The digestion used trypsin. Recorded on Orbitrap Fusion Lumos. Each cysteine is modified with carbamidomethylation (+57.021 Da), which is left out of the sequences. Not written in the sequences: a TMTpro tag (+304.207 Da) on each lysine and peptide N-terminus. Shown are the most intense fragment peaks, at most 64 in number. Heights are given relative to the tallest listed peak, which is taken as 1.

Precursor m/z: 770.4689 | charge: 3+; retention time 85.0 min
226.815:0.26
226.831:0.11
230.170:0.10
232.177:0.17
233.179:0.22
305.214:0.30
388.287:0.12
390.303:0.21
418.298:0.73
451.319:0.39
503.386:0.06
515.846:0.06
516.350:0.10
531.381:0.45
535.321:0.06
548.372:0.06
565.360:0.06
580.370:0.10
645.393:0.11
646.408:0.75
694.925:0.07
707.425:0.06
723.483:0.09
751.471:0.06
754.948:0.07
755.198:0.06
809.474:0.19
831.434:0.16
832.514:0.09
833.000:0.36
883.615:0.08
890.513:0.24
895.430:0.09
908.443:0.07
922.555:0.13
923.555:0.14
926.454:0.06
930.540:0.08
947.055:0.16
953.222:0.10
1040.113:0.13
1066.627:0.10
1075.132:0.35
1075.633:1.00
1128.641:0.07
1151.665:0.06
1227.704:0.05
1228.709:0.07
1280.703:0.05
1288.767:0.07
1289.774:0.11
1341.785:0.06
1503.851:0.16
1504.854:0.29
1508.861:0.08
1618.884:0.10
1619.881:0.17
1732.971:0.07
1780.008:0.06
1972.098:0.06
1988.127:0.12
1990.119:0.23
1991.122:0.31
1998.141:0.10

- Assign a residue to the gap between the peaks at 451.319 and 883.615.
  The spacing of 432.296 matches lysine (K) with a TMTpro tag, whose residue mass is 432.302.

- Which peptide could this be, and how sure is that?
  LIN(deam)YLVEEFKK, 0.99

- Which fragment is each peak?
  305.214: intact tag, 390.303: a1, 418.298: b1, 451.319: y1, 503.386: a2, 515.846: y3 2+, 531.381: b2, 580.370: y4 2+, 646.408: b3, 809.474: b4, 883.615: y2, 922.555: b5, 923.555: b5 13C, 1288.767: y5

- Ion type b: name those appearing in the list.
  b1, b2, b3, b4 and b5.

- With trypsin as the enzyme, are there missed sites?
  Yes, 1: after K10.

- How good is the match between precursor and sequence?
  The m/z should be 770.4694 in theory, so the error is -0.7 ppm.